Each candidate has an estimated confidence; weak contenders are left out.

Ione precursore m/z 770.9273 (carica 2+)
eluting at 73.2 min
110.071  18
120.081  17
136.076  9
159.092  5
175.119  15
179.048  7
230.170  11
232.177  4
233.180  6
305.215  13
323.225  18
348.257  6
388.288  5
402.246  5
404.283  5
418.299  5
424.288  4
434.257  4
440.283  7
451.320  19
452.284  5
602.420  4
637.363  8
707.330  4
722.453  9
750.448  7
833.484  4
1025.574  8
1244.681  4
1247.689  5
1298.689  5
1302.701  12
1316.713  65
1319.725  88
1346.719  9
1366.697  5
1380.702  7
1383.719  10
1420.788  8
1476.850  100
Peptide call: [TMTpro]-FGQIM[Oxidation]IENLR, probability 90%
PTMs: a TMTpro tag on the N-terminus and oxidation on M5 | Molecular formula: C62[13C]7H114N16[15N]2O19S | Calculated mass: 1539.8404 Da | Mass error: -0.2 ppm | Share of listed intensity explained: 17% | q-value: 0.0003 | Neutral mass: 1539.840 Da
Fragment annotation: 175.119 y1 | 402.246 y3 | 452.284 b1 | 637.363 b3 | 750.448 b4 | 1025.574 y9-CH4SO | 833.484 b5-CH4SO | 424.288 a1 | 722.453 a4 | 120.081 imm(F) | 305.215 whole tag

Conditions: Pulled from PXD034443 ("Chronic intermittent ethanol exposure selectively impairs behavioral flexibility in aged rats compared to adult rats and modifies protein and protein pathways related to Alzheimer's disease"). The origin of the sample is Rattus norvegicus. Recorded for this sample: material: hippocampus; time: aged (70 weeks old at start); tmt mix: ethanol gavage and water gavage rats; fraction: 8. Cleaved with trypsin. Analysis was carried out on Q Exactive HF.